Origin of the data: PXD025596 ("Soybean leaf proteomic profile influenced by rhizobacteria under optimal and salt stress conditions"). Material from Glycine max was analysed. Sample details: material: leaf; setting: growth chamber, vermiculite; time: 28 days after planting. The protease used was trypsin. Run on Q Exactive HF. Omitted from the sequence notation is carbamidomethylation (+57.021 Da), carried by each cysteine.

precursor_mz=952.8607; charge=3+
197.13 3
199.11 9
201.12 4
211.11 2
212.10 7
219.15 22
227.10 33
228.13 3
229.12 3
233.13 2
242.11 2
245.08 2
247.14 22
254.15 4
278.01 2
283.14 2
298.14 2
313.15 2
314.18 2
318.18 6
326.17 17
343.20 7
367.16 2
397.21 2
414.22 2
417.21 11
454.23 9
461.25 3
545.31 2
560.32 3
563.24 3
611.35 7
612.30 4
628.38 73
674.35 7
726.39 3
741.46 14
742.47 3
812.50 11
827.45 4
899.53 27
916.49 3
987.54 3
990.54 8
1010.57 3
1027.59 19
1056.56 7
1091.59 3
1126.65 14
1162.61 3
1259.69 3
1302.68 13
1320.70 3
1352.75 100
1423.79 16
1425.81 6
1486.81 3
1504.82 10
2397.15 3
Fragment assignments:
y6: 628.38
y7 +I: 741.46
y8 +A: 812.50
y9 +S: 899.53
y10 +Q: 1027.59
y11 +V: 1126.65
y13 +PE: 1352.75
y14 +A: 1423.79
b2 +VF: 247.14
b3 +A: 318.18
b6 +GGK: 560.32
b10: 990.54
b11 +T: 1091.59
b12 +A: 1162.61
b14 +AS: 1320.70
b16 +LA: 1504.82
y6-NH3: 611.35
y10-NH3: 1010.57
b14-H2O: 1302.68
b16-H2O: 1486.81
a2: 219.15
internal PV: 197.13
internal PE-CO: 199.11
internal SL: 201.12
internal EV-H2O: 211.11
internal PE: 227.10
internal VQ: 228.13
internal EV: 229.12
internal PSG: 242.11
internal APE: 298.14
internal AGGK: 314.18
internal PEV: 326.17
internal AASL: 343.20
internal APEV: 397.21
internal PEVQ: 454.23
internal PEVQSA: 612.30
What it could be:
1. VFAGGKPVSFTAASLAPEVQSAIPSGLVR (near certain)
Modifications: none
Molecular formula: C130H210N34O38
Monoisotopic mass: 2855.5545 Da
Precursor mass error: +2.0 ppm
Intensity explained: 85%
Bond coverage: 15 of 28
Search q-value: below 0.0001
Protein match: Glycine cleavage system P protein (LOC100819714, I1M923)
Protein's organism: Glycine max
Measured neutral mass: 2855.560 Da
Order not fixed by the main ion series: V1-F2, G4-K6, P7-F10, A13-S14, P17-E18, P24-R29